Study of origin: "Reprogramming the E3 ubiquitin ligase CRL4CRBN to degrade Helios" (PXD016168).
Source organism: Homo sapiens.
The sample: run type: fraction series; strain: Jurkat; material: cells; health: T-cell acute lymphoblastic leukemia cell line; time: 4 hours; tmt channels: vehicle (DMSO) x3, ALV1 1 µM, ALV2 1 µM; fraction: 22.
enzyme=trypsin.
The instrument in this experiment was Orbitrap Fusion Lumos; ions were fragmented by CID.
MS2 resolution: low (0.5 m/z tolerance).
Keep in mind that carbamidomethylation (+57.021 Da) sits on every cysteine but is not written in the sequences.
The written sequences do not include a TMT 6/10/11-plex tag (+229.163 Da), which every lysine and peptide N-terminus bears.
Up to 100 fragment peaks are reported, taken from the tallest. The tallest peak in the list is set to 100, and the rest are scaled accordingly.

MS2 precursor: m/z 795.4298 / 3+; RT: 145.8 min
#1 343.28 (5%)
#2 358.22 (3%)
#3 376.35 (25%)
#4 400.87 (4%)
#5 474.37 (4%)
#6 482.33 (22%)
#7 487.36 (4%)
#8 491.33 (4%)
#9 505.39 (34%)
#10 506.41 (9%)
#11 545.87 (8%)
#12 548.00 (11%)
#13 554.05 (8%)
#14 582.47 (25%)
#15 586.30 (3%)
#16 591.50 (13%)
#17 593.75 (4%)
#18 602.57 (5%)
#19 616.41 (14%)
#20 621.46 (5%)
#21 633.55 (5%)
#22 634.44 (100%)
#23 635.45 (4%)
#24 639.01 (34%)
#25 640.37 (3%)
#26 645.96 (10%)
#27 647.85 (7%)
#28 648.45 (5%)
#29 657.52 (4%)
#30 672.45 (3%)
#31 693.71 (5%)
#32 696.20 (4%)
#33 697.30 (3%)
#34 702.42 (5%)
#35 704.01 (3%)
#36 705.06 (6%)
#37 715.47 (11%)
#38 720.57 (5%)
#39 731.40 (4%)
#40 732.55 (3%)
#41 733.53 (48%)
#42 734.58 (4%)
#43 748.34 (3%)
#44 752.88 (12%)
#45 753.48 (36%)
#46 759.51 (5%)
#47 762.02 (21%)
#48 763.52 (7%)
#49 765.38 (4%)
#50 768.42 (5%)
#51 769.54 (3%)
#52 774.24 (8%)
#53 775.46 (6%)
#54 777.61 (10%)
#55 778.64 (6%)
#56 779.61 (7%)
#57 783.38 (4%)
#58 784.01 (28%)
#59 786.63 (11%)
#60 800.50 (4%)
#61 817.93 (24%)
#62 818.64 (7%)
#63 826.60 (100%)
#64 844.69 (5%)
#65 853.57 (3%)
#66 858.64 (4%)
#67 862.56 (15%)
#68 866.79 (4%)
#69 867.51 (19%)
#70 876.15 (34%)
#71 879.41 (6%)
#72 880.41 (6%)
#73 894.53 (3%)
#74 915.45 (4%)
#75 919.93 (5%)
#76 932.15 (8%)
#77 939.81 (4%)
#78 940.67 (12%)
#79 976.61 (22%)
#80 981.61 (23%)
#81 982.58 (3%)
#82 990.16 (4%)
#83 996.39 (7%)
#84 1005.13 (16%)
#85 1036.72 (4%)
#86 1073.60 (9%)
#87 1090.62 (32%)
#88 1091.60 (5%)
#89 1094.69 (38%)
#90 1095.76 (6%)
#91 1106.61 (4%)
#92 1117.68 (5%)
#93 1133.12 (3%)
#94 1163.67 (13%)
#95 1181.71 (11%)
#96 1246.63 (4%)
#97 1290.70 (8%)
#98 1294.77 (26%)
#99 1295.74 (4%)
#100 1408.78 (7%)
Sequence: IYQPSYLSINNEVEEK (firm)
Mods: only the fixed ones | Formula: C102[13C]8H172N22[15N]2O34 | Mass error: -0.0 ppm | Backbone bonds with an ion: 11 of 15 | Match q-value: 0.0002 | Order not fixed by the main ion series: Y2-S5, V13-E14
Peaks accounted for: 376.35 (y1) | 505.39 (y2) | 733.53 (y4) | 862.56 (y5) | 976.61 (y6) | 1090.62 (y7) | 545.87 (y7++) | 602.57 (y8++) | 1290.70 (y9) | 645.96 (y9++) | 702.42 (y10++) | 784.01 (y11++) | 343.28 (b1) | 981.61 (b6) | 1094.69 (b7) | 548.00 (b7++) | 1181.71 (b8) | 591.50 (b8++) | 1294.77 (b9) | 1408.78 (b10) | 762.02 (b11++) | 826.60 (b12++) | 940.67 (b14++) | 1005.13 (b15++) | 487.36 (y2-H2O) | 715.47 (y4-H2O) | 1073.60 (y7-NH3) | 800.50 (b5-H2O) | 1163.67 (b8-H2O) | 582.47 (b8-H2O++) | 639.01 (b9-H2O++) | 752.88 (b11-H2O++) | 616.41 (b3-H2O or y3-H2O) | 634.44 (y3 or b3) | 876.15 (y13++ or b13++) | 734.58 (y4 13C) | 982.58 (b6 13C) | 1091.60 (y7 13C) | 1095.76 (b7 13C) | 1295.74 (b9 13C)